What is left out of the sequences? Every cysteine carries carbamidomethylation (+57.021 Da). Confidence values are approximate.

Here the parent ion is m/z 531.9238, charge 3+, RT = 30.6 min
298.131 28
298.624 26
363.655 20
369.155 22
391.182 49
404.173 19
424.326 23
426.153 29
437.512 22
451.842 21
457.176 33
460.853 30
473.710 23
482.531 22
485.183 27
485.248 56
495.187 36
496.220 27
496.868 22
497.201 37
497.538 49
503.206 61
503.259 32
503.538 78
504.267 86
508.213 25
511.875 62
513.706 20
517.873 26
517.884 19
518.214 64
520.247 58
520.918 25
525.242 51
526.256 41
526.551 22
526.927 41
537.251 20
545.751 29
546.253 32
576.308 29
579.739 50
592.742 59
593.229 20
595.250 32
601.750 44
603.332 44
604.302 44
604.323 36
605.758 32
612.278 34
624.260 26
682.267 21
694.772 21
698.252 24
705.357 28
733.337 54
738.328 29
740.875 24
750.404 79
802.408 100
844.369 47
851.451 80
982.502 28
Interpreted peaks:
391.18 → y3
504.27 → y4
603.33 → y5
750.40 → y6
851.45 → y7
982.50 → y8
733.34 → y13²⁺
525.24 → b5
612.28 → b6
844.37 → b8
496.22 → b9²⁺
545.75 → b10²⁺
508.21 → b5-NH3
595.25 → b6-NH3
298.13 → b6-NH3²⁺
526.26 → precursor-NH3³⁺
546.25 → b10²⁺+i
Interpretation: KSDGHSMTFVLDEK [almost certain, 99%]
Modifications: none
Theoretical neutral mass: 1592.7505 Da
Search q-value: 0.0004

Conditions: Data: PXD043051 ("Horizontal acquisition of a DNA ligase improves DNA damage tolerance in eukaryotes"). Species sampled: Adineta vaga. Sample details: material: whole animal soluble protein extract. Peptides were generated by digestion with trypsin. Run on timsTOF Pro.